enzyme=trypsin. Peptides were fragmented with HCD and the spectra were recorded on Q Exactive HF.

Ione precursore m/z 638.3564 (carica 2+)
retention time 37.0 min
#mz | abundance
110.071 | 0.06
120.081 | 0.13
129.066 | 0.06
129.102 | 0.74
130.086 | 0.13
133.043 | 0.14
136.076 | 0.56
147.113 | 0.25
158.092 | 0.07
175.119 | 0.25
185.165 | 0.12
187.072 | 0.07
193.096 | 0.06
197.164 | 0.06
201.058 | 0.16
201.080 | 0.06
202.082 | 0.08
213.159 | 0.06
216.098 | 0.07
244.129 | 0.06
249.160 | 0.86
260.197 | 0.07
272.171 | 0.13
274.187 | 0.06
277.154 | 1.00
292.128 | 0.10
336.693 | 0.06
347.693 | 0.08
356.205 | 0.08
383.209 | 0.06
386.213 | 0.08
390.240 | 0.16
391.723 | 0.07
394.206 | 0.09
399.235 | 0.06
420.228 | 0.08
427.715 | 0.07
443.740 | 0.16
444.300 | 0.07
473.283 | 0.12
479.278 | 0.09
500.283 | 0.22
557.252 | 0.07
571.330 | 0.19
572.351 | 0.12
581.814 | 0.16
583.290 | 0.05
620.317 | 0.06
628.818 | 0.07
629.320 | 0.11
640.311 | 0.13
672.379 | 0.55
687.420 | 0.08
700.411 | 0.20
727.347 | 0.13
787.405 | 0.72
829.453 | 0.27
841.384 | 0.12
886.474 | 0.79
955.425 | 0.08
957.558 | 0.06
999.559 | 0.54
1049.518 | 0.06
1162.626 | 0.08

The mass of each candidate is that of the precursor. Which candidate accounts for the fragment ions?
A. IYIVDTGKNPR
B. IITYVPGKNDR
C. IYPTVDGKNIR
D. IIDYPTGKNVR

Candidate A. Compare the matched b and y ions: 16 for A, 5 for B, 6 for C and 5 for D.

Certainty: very strong, 99%
Fragment annotation:
- y1, 175.119
- y2, 272.171
- y3, 386.213
- y5, 571.330
- y6, 672.379
- y6 2+, 336.693
- y7, 787.405
- y7 2+, 394.206
- y8, 886.474
- y8 2+, 443.740
- y9, 999.559
- y9 2+, 500.283
- y10, 1162.626
- y10 2+, 581.814
- b2, 277.154
- b3, 390.240
- y1-NH3, 158.092
- a2, 249.160
- internal IV-CO, 185.165
- internal IV, 213.159
- immonium Y, 136.076